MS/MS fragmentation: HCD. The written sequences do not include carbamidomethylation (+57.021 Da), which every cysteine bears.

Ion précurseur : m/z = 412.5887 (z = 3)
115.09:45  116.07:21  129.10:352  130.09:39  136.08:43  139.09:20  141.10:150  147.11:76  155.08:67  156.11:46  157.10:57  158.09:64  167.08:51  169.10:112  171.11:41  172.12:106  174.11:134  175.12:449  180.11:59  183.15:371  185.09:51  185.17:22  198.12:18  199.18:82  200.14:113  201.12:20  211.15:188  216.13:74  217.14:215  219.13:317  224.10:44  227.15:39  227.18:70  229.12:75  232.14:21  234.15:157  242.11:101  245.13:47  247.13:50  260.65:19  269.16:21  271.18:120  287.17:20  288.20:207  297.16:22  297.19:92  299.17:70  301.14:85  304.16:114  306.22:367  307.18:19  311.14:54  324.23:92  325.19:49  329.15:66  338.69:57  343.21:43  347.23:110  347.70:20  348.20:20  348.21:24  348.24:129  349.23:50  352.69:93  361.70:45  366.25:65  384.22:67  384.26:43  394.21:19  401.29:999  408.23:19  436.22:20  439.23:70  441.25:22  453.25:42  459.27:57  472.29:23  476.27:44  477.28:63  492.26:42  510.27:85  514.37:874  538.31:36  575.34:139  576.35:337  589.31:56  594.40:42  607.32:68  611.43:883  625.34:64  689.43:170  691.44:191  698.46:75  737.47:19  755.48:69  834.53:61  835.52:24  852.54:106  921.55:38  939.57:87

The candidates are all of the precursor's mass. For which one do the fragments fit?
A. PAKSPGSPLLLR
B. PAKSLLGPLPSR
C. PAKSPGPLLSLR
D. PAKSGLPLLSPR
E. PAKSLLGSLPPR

Selected: A, PAKSPGSPLLLR.

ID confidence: confident
Labelled peaks: 141.10 [a2], 155.08 [internal PG], 157.10 [internal SP-CO], 158.09 [y1-NH3], 167.08 [internal SP-H2O], 169.10 [b2], 175.12 [y1], 183.15 [internal PL-CO], 185.09 [internal SP], 198.12 [internal KS-H2O], 199.18 [internal LL-CO], 200.14 [internal AK], 211.15 [internal PL], 216.13 [internal KS], 224.10 [internal SPG-H2O], 227.18 [internal LL], 232.14 [b5-H2O(2+)], 242.11 [internal SPG], 260.65 [b6-H2O(2+)], 269.16 [internal AKS-H2O], 271.18 [y2-NH3], 287.17 [internal AKS], 288.20 [y2], 297.19 [b3], 304.16 [b7-H2O(2+)], 306.22 [y5(2+)], 324.23 [internal PLL], 329.15 [internal SPGS], 352.69 [b8-H2O(2+)], 361.70 [b8(2+)], 384.22 [b4], 384.26 [y3-NH3], 401.29 [y3], 514.37 [y4], 538.31 [b6], 594.40 [y5-NH3], 607.32 [b7-H2O], 611.43 [y5], 625.34 [b7], 698.46 [y6], 737.47 [y7-H2O], 755.48 [y7], 834.53 [y8-H2O], 852.54 [y8], 921.55 [y9-H2O], 939.57 [y9]